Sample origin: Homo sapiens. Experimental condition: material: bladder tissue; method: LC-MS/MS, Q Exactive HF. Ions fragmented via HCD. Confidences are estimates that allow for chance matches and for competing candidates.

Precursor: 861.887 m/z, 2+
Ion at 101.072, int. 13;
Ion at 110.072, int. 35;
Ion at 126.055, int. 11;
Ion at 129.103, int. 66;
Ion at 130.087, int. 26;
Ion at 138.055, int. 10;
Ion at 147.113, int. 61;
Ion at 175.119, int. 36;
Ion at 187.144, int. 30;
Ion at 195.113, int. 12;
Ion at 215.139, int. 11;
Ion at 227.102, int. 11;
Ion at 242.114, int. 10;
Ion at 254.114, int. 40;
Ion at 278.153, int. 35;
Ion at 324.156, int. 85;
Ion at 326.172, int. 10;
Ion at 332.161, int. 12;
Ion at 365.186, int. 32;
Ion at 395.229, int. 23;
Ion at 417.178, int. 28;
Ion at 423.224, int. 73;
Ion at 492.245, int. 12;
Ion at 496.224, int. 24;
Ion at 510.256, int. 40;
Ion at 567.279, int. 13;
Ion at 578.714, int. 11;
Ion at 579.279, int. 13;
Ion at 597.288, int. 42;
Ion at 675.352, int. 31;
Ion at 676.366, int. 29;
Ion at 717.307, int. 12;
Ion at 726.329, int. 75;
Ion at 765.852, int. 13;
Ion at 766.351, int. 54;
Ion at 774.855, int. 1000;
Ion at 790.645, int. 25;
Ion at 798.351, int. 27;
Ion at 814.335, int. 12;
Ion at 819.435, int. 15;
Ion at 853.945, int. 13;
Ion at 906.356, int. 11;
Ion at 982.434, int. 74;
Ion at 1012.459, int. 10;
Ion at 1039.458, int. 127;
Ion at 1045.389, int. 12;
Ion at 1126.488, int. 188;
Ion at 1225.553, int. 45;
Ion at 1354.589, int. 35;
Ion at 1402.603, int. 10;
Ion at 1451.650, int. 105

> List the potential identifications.
SSPPEVSGPSSSQMSMK
Confidence in the match: 99%

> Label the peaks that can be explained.
y1 +K = 147.113 | y2 +M = 278.153 | y3 +S = 365.186 | y4 +M = 496.224 | y7 +SSQ = 798.351 | y9 +PS = 982.434 | y10 +G = 1039.458 | y11 +S = 1126.488 | y12 +V = 1225.553 | y13 +E = 1354.589 | y14 +P = 1451.650 | y14^2 = 726.329 | y15^2 +P = 774.855 | b6 = 597.288 | b11 = 1012.459 | y1-18 = 129.103 | y1-17 = 130.087 | y15-18^2 = 765.852 | b3-18 = 254.114 | b6-18 = 579.279 | int. PP = 195.113 | int. PE = 227.102 | int. SGP = 242.114 | int. PPE = 324.156 | int. PEV = 326.172 | int. PPEV = 423.224 | int. PPEVS = 510.256 | int. PPEVSG = 567.279 | immonium Q = 101.072

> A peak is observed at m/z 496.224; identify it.
Ion y4 is the peak at m/z 496.224: the last 4 residues (MSMK), charge 1+.